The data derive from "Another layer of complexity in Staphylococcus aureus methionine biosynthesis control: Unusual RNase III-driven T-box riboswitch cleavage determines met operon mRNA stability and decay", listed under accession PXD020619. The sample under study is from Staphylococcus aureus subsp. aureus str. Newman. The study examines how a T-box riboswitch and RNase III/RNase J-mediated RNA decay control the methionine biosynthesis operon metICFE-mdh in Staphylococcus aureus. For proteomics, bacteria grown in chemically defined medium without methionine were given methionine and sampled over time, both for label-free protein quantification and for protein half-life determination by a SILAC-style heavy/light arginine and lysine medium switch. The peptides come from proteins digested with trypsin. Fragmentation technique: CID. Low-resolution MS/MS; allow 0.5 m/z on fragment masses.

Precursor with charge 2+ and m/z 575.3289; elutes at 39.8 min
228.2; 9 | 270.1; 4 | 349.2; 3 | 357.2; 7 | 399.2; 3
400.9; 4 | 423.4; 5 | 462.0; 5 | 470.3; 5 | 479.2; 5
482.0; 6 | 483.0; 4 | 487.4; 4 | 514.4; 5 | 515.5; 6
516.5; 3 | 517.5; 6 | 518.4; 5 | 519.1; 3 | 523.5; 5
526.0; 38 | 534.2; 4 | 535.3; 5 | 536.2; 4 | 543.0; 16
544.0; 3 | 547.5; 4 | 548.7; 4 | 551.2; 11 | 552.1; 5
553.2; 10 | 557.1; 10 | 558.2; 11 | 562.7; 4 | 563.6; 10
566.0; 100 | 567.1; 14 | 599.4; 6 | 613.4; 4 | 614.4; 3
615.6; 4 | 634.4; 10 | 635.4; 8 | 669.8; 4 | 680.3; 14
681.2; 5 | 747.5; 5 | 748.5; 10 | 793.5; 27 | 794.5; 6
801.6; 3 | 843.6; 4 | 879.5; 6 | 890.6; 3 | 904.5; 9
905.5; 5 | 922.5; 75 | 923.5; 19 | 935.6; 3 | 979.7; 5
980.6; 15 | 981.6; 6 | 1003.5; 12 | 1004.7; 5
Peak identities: y3 +YIK at 423.4; y4 +Q at 551.2; y5 +E at 680.3; y6 +I at 793.5; y7 +E at 922.5; y8²⁺ +K at 526.0; b2 +VK at 228.2; b3 +E at 357.2; b4 +I at 470.3; b5 +E at 599.4; b8 +QYI at 1003.5; y7-H2O at 904.5; parent-H2O²⁺ at 566.0; y4 isotope at 552.1; y5 isotope at 681.2; y6 isotope at 794.5; y7 isotope at 923.5; b8 isotope at 1004.7
Match: VKEIEQYIK
Confidence: 99%
Elemental formula: C53H88N12O16; Theoretical neutral mass: 1148.6441 Da; Matched intensity: 57%; Cleavages seen: 7 of 8; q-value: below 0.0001; Observed mass: 1148.643 Da